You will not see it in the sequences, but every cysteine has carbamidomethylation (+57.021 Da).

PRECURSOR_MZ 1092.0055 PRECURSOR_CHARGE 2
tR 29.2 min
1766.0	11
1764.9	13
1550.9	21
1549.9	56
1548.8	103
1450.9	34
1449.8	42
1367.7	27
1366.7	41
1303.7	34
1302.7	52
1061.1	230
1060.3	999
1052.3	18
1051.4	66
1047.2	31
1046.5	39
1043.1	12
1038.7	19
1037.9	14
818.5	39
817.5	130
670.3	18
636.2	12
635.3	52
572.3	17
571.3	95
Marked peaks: 817.5 (y8) | 1449.8 (y14) | 1548.8 (y15) | 1764.9 (y17) | 635.3 (b5) | 1366.7 (b12) | 636.2 (b5+i) | 818.5 (y8+i) | 1367.7 (b12+i) | 1450.9 (y14+i) | 1549.9 (y15+i) | 1766.0 (y17+i)
Candidate peptides:
  M(ox)RDTDVPVSFSDAQATEAAR: 0.90
PTMs: oxidation on M1
Share of listed intensity explained: 25%
Backbone bonds with an ion: 4 of 19
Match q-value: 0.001
From protein: Tim44-like domain-containing protein (MXAN_3756, Q1D5Y5)
Measured neutral mass: 2181.996 Da

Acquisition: The sample: organism: Microcoleus autumnalis (Phormidium autumnale); material: cell envelope. The protease used was trypsin. Tandem mass spectra were obtained on LTQ Orbitrap Elite by means of CID fragmentation. Fragment m/z values are accurate only to about 0.5.